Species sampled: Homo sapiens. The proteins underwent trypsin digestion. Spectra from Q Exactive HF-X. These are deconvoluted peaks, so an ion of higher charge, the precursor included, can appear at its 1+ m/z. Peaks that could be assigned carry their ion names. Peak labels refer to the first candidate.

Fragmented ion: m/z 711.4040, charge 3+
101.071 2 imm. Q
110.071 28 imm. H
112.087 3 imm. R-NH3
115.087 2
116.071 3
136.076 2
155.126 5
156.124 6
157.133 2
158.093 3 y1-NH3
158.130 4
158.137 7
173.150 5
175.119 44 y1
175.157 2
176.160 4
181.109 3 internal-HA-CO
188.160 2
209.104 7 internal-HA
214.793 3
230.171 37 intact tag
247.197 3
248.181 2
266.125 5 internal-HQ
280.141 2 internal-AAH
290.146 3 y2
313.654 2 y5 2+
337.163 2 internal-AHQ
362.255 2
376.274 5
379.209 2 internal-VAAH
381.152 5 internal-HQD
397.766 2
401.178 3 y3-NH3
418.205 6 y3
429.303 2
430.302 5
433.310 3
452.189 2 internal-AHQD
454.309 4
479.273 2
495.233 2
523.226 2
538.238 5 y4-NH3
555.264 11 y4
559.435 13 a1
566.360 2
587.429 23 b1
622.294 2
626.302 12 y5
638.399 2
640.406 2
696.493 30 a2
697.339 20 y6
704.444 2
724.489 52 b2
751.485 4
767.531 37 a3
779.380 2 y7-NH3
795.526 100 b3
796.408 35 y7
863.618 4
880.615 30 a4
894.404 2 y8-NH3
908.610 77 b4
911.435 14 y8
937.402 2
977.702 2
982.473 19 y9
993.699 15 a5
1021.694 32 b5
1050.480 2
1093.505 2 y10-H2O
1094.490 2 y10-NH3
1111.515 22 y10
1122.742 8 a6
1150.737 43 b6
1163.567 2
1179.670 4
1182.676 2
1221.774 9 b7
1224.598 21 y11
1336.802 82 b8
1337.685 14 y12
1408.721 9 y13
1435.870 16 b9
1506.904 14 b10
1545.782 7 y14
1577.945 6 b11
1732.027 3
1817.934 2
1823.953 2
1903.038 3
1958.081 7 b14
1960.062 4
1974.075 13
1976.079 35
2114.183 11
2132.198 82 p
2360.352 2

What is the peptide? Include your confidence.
{"(+229.16)-K(+229.16)HALLEADVAAHQDR": "99%"}

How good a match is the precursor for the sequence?
That is an error of -0.1 ppm, since the calculated m/z is 711.4041.